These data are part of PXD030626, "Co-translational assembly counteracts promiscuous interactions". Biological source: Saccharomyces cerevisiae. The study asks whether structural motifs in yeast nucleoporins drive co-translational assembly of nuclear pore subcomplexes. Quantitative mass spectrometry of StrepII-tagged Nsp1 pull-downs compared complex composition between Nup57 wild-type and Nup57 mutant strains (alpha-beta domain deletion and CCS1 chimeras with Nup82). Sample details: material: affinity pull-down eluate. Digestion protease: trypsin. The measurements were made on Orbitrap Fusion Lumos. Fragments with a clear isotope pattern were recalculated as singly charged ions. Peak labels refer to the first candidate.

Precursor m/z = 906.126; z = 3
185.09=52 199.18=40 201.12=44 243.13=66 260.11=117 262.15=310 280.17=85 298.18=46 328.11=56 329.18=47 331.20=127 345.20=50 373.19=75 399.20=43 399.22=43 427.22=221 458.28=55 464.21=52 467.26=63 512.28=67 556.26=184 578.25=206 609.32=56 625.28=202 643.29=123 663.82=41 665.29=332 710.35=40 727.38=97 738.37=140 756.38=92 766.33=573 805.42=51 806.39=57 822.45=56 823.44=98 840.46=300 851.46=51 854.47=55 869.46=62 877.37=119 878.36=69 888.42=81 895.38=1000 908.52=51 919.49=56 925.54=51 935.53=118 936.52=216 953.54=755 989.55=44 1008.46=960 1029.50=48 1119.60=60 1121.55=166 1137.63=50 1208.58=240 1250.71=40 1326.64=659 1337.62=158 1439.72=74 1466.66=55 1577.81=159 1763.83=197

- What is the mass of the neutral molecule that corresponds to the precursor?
  M = (m/z − 1.00728) × 3 = 2715.356 Da.

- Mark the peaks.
  - y2, 262.15
- y4, 464.21
- y5, 578.25
- y6, 665.29
- y7, 766.33
- y8, 895.38
- y9, 1008.46
- y10, 1121.55
- y11, 1208.58
- y12, 1337.62
- y13, 1466.66
- y16, 1763.83
- b5, 399.20
- b6, 512.28
- b8, 727.38
- b9, 840.46
- b10, 953.54
- b12, 1137.63
- b13, 1250.71
- y8-H2O, 877.37
- y8-NH3, 878.36
- b8-NH3, 710.35
- b9-H2O, 822.45
- b9-NH3, 823.44
- b10-H2O, 935.53
- b10-NH3, 936.52
- b16-H2O, 1577.81
- a10, 925.54
- PS internal, 185.09
- LS internal, 201.12
- LE internal, 243.13
- LPS-H2O internal, 280.17
- LPS internal, 298.18
- LSQ internal, 329.18
- PSLE internal, 427.22
- PSLEE internal, 556.26
- PSLEES internal, 643.29

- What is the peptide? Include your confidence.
  VGGNALSQLLPSLEESLIETSNSDSR
Assignment confidence: 99%

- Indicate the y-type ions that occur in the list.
  y2, y4, y5, y6, y7, y8, y9, y10, y11, y12, y13 and y16.